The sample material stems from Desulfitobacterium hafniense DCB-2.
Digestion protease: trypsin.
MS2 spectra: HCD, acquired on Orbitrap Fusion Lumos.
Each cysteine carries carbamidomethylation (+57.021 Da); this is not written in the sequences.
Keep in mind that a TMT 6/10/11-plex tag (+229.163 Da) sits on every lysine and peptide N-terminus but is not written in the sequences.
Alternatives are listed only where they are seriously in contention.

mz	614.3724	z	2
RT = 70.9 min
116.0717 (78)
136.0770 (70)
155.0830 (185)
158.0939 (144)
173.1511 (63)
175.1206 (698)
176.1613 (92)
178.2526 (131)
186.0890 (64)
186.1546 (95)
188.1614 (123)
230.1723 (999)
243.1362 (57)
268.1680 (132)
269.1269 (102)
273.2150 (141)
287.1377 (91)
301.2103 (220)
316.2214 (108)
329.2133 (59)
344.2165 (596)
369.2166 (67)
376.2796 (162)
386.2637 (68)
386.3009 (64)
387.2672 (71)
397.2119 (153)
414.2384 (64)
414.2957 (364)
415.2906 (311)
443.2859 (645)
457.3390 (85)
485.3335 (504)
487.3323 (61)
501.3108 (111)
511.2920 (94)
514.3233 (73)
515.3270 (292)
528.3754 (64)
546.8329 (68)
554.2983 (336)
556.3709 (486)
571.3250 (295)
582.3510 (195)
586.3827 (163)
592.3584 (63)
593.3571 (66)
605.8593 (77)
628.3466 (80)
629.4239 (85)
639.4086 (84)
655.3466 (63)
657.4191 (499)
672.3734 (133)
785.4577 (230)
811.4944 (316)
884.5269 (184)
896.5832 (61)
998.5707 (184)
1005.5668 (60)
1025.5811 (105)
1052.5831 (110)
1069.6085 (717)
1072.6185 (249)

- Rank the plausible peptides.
  NVITPGLER
Conf.: 0.99

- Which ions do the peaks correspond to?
  175.1206 [y1 +R], 571.3250 [y5], 672.3734 [y6 +T], 785.4577 [y7 +I], 884.5269 [y8 +V], 344.2165 [b1 +N], 443.2859 [b2 +V], 556.3709 [b3 +I], 657.4191 [b4 +T], 811.4944 [b6 +PG], 158.0939 [y1-NH3], 287.1377 [y2-NH3], 554.2983 [y5-NH3], 655.3466 [y6-NH3], 639.4086 [b4-H2O], 316.2214 [a1], 415.2906 [a2], 528.3754 [a3], 629.4239 [a4], 605.8593 [p-NH3^2], 155.0830 [int PG], 243.1362 [int LE], 268.1680 [int PGL], 369.2166 [int ITPG], 397.2119 [int PGLE], 230.1723 [whole tag]

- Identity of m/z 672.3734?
  Ion: y6. m/z: 672.3734. Corresponds to the last 6 residues (TPGLER), charge 1+.

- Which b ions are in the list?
  b1, b2, b3, b4 and b6.

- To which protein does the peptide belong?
  DUF438 domain-containing protein (Dhaf_2669, B8FW83), residues 112 to 120.